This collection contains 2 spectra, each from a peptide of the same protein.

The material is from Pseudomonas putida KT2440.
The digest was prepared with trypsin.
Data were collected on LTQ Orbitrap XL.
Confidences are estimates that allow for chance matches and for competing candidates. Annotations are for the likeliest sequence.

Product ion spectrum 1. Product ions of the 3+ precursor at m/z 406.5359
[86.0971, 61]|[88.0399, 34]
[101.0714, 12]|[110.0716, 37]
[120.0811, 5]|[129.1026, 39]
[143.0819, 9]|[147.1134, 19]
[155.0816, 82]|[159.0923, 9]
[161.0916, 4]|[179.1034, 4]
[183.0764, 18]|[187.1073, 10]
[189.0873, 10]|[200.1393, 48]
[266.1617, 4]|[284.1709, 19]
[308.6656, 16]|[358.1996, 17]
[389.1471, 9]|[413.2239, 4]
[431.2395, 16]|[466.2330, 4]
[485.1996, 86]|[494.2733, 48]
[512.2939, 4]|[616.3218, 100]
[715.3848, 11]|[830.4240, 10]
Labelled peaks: 147.1134 y1+; 284.1709 y2+; 431.2395 y3+; 616.3218 y5+; 308.6656 y5++; 715.3848 y6+; 358.1996 y6++; 830.4240 y7+; 466.2330 y8++; 129.1026 y1-H2O+; 266.1617 y2-H2O+; 183.0764 b2-NH3+; 485.1996 b5-H2O+; 101.0714 a1+; 161.0916 ST-CO internal; 189.0873 ST internal; 88.0399 Imm-D; 110.0716 Imm-H; 120.0811 Imm-F
Proposed peptide: QASTDVGQFHK
Confidence in the match: very strong

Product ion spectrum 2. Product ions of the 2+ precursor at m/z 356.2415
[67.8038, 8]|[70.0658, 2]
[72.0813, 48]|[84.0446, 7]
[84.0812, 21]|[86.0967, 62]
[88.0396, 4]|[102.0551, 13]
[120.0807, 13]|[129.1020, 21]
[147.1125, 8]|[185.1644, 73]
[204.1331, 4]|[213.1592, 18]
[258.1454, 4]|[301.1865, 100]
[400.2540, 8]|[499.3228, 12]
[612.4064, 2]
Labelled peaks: 147.1125 y1+; 204.1331 y2+; 301.1865 y3+; 400.2540 y4+; 499.3228 y5+; 612.4064 y6+; 213.1592 b2+; 129.1020 y1-H2O+; 185.1644 a2+; 70.0658 Imm-P; 72.0813 Imm-V; 84.0812 Imm-K-NH3; 86.0967 Imm-L/I
Proposed peptide: VIVVPGK
Confidence in the match: very strong

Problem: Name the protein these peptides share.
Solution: Leucine--tRNA ligase (leuS, Q88DN1).

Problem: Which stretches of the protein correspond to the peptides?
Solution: QASTDVGQFHK (719-729), VIVVPGK (855-861).

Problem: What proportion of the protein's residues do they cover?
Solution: 2% coverage, from 18 of 868 residues.